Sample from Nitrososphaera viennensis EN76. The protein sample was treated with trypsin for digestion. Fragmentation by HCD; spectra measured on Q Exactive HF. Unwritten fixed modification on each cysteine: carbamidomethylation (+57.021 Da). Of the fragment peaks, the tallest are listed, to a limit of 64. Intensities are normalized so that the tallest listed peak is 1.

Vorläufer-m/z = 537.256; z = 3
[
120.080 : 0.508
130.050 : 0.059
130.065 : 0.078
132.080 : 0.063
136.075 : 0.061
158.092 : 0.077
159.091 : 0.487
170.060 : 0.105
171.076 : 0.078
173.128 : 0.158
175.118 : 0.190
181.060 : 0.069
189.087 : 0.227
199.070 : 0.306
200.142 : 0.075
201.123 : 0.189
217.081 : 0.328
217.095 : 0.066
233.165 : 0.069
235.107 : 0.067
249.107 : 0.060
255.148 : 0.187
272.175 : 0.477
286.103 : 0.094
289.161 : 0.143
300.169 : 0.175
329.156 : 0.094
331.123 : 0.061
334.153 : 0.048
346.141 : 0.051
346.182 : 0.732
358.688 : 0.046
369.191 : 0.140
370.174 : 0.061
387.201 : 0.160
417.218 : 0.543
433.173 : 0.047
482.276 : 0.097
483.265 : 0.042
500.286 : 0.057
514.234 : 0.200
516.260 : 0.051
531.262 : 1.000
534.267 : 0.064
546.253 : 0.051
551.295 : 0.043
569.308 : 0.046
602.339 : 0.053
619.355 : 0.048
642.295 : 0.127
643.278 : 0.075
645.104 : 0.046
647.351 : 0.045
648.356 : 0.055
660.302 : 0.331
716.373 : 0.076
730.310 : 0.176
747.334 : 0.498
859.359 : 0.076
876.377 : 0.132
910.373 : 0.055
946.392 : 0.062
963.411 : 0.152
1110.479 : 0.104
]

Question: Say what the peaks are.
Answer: immonium F at 120.080; y1-NH3 at 158.092; immonium W at 159.091; internal-LS-CO at 173.128; y1 at 175.118; internal-SE-CO at 189.087; internal-SE-H2O at 199.070; internal-LS at 201.123; internal-SE at 217.081; internal-FS-H2O at 217.095; internal-FS at 235.107; a2 at 272.175; y2 at 289.161; b2 at 300.169; y3-NH3 at 329.156; internal-SEN at 331.123; y3 at 346.182; b3-H2O at 369.191; b3 at 387.201; y4 at 417.218; b4-H2O at 482.276; b4 at 500.286; y5-NH3 at 514.234; y5 at 531.262; a5 at 619.355; y6-H2O at 642.295; y6-NH3 at 643.278; b5 at 647.351; y6 at 660.302; b6-H2O at 716.373; y7-NH3 at 730.310; y7 at 747.334; y8-NH3 at 859.359; y8 at 876.377; y9-NH3 at 946.392; y9 at 963.411; y10 at 1110.479

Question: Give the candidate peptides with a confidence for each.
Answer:
- WLSLFSESENAGNR, probability 0.99